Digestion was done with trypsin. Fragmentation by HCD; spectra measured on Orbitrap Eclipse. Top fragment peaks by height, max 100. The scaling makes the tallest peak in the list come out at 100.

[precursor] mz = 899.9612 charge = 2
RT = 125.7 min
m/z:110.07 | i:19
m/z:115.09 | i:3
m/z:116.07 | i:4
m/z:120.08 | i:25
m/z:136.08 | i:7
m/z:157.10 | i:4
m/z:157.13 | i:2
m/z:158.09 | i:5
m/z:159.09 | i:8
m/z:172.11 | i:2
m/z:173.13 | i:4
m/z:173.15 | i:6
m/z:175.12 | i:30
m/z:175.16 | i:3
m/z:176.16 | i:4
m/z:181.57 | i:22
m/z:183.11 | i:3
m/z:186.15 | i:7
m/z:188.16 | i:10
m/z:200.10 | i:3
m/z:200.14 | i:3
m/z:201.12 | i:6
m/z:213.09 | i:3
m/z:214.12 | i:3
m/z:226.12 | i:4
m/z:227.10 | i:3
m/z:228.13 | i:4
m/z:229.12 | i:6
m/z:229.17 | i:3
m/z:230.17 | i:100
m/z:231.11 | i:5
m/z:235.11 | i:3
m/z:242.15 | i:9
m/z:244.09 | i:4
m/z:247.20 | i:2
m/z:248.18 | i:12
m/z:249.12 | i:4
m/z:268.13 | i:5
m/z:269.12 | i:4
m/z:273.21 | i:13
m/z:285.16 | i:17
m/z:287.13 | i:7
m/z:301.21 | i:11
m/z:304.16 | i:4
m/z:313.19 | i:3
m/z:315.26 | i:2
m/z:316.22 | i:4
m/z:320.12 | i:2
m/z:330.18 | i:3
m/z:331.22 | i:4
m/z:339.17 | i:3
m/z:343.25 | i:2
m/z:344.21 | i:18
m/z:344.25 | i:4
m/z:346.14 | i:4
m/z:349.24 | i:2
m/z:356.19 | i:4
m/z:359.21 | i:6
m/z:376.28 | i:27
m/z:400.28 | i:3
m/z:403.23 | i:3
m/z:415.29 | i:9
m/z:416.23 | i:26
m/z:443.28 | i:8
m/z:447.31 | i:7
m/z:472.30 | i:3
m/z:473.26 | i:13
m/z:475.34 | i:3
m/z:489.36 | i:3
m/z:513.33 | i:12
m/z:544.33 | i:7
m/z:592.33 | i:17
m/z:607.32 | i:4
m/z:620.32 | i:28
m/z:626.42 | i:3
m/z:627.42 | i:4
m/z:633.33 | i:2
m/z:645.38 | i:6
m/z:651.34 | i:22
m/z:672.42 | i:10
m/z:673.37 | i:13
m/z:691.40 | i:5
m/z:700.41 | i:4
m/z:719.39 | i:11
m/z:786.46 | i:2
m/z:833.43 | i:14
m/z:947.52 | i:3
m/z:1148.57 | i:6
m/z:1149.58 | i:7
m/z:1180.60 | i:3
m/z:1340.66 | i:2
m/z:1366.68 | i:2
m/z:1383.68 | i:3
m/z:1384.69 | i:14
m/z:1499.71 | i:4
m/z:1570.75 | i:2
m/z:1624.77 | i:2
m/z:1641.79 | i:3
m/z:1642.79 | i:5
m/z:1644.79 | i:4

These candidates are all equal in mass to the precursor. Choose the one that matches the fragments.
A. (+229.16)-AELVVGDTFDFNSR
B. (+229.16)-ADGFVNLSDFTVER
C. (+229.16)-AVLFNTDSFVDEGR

(+229.16)-ADGFVNLSDFTVER, option B.

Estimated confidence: 0.99
Ions assigned: {"tag ion": 230.17, "y1": 175.12, "b4": 620.32, "b2": 416.23, "imm F": 120.08, "y5": 651.34, "a4": 592.33, "b6": 833.43, "b3": 473.26, "a1": 273.21, "b1": 301.21, "b5": 719.39, "b9 13C": 1149.58, "y2-NH3": 287.13, "b9": 1148.57, "a5": 691.40, "y1-NH3": 158.09, "y2": 304.16, "y12": 1383.68, "y3": 403.23, "y5-H2O": 633.33, "int DGF": 320.12}